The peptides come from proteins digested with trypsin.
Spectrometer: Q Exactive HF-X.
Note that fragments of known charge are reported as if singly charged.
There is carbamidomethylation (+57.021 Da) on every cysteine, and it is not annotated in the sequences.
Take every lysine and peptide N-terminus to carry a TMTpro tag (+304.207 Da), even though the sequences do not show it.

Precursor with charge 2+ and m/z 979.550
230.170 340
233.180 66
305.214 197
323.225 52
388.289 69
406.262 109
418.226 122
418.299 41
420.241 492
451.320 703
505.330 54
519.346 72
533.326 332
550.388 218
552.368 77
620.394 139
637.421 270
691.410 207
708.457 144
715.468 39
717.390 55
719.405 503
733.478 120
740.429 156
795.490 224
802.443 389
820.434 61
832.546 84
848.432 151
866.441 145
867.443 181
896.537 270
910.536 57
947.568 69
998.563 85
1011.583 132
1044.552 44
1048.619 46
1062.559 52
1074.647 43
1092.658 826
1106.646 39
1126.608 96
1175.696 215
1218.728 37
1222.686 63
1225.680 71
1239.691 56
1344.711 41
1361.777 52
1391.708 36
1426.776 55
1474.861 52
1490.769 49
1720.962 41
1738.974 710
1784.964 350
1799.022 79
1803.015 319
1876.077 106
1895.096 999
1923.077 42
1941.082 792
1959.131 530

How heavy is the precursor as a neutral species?
1957.085 Da, which is the difference m/z − 1.00728 multiplied by 2.

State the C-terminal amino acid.
Lysine [K].

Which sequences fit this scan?
1) DLWM(+15.99)PVTSASVK: 0.99

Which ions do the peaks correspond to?
y8 at 1092.658, y1 at 451.320, b3 at 719.405, b1 at 420.241, b4-CH4SO at 802.443, b2 at 533.326, y6 at 896.537, y3 at 637.421, y5 at 795.490, y2 at 550.388, y9-CH4SO at 1175.696, a3 at 691.410, tag ion at 305.214, b4-H2O at 848.432, b4 at 866.441, y4 at 708.457, y3-NH3 at 620.394, b6-CH4SO at 998.563, y9 at 1239.691, a2 at 505.330, b6 at 1062.559, y11-CH4SO at 1474.861, y10-CH4SO at 1361.777, b6-H2O at 1044.552, y8-H2O at 1074.647, b10-CH4SO at 1344.711

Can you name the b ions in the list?
b1, b2, b3, b4 and b6.